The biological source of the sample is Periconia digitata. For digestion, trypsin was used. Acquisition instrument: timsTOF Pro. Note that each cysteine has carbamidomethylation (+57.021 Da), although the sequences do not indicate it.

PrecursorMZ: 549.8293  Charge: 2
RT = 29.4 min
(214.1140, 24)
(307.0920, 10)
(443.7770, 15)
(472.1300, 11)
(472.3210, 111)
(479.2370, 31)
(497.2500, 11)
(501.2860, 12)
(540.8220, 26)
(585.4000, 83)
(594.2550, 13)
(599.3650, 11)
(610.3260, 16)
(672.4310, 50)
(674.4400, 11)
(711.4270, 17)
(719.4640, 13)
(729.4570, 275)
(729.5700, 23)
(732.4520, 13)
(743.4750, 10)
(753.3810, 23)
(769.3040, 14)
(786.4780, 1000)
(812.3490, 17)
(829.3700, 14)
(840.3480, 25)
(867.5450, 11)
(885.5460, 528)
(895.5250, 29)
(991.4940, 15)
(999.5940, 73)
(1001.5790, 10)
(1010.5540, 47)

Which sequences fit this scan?
VNVGGSIALLR
Est. probability: 0.99

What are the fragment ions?
b2 at 214.11 | y4 at 472.32 | parent-H2O²⁺ at 540.82 | y5 at 585.40 | y6 at 672.43 | y7 at 729.46 | y8 at 786.48 | y9 at 885.55 | y10 at 999.59

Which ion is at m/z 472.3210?
Peak m/z 472.3210 -> y4: the last 4 residues (ALLR), charge 1+.

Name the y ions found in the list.
y4, y5, y6, y7, y8, y9 and y10.